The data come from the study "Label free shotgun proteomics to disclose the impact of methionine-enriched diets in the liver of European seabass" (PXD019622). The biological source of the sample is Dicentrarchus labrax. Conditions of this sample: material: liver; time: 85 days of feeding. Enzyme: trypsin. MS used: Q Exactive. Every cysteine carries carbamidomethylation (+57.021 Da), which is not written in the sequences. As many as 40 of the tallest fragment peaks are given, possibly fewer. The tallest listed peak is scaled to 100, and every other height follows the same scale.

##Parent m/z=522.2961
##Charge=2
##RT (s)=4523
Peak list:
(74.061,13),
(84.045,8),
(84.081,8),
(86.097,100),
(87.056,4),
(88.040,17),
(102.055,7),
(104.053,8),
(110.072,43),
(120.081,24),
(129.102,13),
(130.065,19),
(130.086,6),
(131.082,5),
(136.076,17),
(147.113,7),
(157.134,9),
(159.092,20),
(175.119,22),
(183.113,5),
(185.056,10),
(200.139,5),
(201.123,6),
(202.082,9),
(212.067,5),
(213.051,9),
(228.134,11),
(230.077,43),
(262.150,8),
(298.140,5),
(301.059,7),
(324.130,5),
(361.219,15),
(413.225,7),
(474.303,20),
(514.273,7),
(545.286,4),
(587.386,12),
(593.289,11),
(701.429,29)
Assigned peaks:
175.119: y_1 +R
262.150: y_2 +S
361.219: y_3 +V
474.303: y_4 +L
587.386: y_5 +L
701.429: y_6 +N
230.077: b_2 +DN
212.067: b_2-H2O
213.051: b_2-NH3
88.040: a_1
202.082: a_2
200.139: int. NI-CO
228.134: int. NI
86.097: L/I immonium
87.056: N immonium
Shortlist:
#1 DNINLLVSR (99%)
PTMs: none | Elemental formula: C44H78N14O15 | Monoisotopic mass: 1042.5771 Da | Precursor mass error: +0.5 ppm | Explained intensity: 53% | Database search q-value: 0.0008 | Protein match: Utrophin (utrn, A0A8C4ESG3) | Neutral mass: 1042.578 Da | Order not fixed by the main ion series: D1-N2